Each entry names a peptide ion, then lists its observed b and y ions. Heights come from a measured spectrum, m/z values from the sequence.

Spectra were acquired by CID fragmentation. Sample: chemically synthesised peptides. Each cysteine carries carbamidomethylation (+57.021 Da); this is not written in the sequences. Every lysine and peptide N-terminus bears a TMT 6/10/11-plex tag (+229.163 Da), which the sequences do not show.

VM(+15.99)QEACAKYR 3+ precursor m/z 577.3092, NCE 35
499.276|999 = y6^2+
733.375|240 = b4
778.404|190 = b9^2+
696.873|170 = b8^2+
563.797|160 = y7^2+
701.344|100 = y9^2+
329.239|60 = b1
383.742|50 = y4^2+
766.477|50 = y4
175.119|40 = y1
476.274|40 = b2
604.333|40 = b3
804.412|40 = b5
463.758|30 = y5^2+
338.182|20 = y2
997.545|20 = y6
627.827|10 = y8^2+
926.508|10 = y5

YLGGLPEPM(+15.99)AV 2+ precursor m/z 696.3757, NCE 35
733.445|999 = b5
959.540|939 = b7
659.307|809 = y6
433.212|639 = y4
393.234|90 = b1
506.318|50 = b2
886.434|40 = y9
772.391|30 = y7
620.361|20 = b4
999.518|20 = y10
1203.628|20 = b9
563.339|10 = b3
830.497|10 = b6

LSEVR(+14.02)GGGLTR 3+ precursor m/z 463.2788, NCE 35
415.254|999 = y8^2+
559.329|370 = b3
560.315|160 = y6
607.359|120 = b10^2+
556.835|60 = b9^2+
443.271|30 = b6^2+
523.291|30 = y10^2+
658.397|30 = b4
175.119|20 = y1
343.254|20 = b1
430.286|20 = b2
500.293|20 = b8^2+
414.761|10 = b5^2+

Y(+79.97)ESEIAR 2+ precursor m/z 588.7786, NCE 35
818.317|999 = b4
1002.438|709 = b6
931.401|689 = b5
359.240|649 = y3
575.315|300 = y5
602.242|280 = b2
246.156|250 = y2
175.119|180 = y1
473.200|140 = b1
704.357|120 = y6
488.283|90 = y4
689.274|90 = b3

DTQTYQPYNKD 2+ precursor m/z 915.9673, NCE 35
865.462|999 = y5
966.473|689 = b6
838.414|260 = b5
849.449|260 = b10^2+
675.351|160 = b4
1156.584|160 = y7
574.303|140 = b3
1257.631|120 = y8
345.197|100 = b1
605.346|100 = y3
1486.738|90 = y10
993.520|70 = y6
491.303|60 = y2
1226.589|60 = b8
446.245|50 = b2
768.409|50 = y4
1340.632|50 = b9
1385.690|30 = y9
1063.526|10 = b7

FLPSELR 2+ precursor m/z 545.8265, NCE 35
803.450|999 = b5
288.203|779 = y2
490.323|310 = b2
377.239|150 = b1
601.330|140 = y5
916.534|130 = b6
714.414|110 = y6
175.119|80 = y1
674.407|60 = b4
504.278|30 = y4
252.642|20 = y4^2+
587.375|20 = b3
301.169|10 = y5^2+

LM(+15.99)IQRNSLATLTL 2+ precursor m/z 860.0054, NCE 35
743.934|999 = b11^2+
687.392|916 = b10^2+
794.458|833 = b12^2+
636.868|250 = b9^2+
601.350|166 = b8^2+
343.254|83 = b1
1272.730|83 = b9